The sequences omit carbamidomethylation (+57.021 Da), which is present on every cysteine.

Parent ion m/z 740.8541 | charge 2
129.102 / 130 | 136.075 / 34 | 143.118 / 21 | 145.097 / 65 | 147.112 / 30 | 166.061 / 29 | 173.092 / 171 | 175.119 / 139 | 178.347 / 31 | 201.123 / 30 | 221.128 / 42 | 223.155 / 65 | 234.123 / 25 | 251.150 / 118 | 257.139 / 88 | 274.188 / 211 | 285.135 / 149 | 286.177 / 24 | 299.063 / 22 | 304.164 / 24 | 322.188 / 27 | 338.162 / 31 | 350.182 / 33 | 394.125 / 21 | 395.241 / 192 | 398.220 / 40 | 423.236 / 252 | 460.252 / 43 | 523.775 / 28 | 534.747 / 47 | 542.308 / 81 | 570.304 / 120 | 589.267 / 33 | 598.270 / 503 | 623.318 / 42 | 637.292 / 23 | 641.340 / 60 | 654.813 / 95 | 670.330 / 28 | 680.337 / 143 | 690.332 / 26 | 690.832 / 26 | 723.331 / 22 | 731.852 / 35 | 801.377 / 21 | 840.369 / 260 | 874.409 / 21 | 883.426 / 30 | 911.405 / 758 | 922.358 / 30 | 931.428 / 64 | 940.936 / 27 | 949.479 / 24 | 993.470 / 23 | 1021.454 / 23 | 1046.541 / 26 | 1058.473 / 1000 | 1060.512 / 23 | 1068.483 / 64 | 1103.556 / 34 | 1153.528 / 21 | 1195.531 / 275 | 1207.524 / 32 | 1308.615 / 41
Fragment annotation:
y1	175.12
y2	274.19
y4	460.25
y5	623.32
y6	680.34
y7	840.37
y8	911.41
y9	1058.47
y10	1195.53
y10(2+)	598.27
y11	1308.62
y11(2+)	654.81
y12(2+)	690.33
b2	173.09
b3	286.18
b4	423.24
b5	570.30
b6	641.34
b7	801.38
b9	1021.45
b11	1207.52
y10-H2O(2+)	589.27
a2	145.10
a4	395.24
a5	542.31
prec-H2O(2+)	731.85
int(LH-CO)	223.16
int(LH)	251.15
int(HF-CO)	257.14
int(HF)	285.14
int(ALH)	322.19
int(LHF)	398.22
Imm-Y	136.08
y12(2+) isotope	690.83
Peptide matches:
1. TALHFACGYGEVR | 99%
Modifications: only the fixed ones
Calculated monoisotopic mass: 1479.6929 Da
Mass error: +0.5 ppm
Explained intensity: 84%
Bonds covered: 11 of 12
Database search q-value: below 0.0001
Order not fixed by the main ion series: G10-E11

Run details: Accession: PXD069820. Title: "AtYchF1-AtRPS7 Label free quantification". Biological source: Arabidopsis thaliana. Experimental condition: material: whole seedlings; time: 11 days old. The peptides result from digestion with trypsin. Fragmentation: HCD; instrument: Orbitrap Fusion Lumos.